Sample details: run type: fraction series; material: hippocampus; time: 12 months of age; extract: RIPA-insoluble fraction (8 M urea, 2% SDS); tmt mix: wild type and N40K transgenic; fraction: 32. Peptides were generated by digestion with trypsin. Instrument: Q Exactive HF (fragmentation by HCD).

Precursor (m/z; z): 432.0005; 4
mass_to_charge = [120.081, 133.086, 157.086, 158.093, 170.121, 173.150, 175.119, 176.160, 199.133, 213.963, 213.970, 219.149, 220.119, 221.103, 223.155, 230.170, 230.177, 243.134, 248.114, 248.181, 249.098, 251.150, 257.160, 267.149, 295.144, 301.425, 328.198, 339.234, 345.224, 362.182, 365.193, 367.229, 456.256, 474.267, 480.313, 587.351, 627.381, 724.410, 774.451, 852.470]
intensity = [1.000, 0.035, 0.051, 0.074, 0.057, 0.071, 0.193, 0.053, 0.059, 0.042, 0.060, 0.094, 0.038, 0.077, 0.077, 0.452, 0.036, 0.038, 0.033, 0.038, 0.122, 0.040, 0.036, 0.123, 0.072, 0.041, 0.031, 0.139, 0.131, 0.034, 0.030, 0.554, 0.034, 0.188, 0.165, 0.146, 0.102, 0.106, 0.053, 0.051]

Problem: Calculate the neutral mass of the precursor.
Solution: (m/z − 1.00728) × 4 = 1723.973 Da.

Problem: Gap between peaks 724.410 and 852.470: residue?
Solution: Subtraction gives 128.060, which matches the residue mass of glutamine (Q) (128.059).

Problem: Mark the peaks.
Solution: 175.12 y1, 345.22 y3, 474.27 y4, 587.35 y5, 724.41 y6, 852.47 y7, 367.23 b1, 480.31 b2, 627.38 b3, 774.45 b4, 158.09 y1-NH3, 257.16 y2-NH3, 328.20 y3-NH3, 456.26 y4-H2O, 339.23 a1, 223.16 internal HI-CO, 243.13 internal IE, 251.15 internal HI, 267.15 internal FF-CO, 295.14 internal FF, 365.19 internal VQH, 120.08 imm. F, 230.17 whole tag

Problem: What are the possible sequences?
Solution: [TMT6plex]-HIFFVQHIEAVR
P(correct): 0.99
Competing matches: n/a

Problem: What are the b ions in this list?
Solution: b1, b2, b3 and b4.

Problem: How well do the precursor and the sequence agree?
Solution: Expected m/z 432.0004; deviation +0.2 ppm.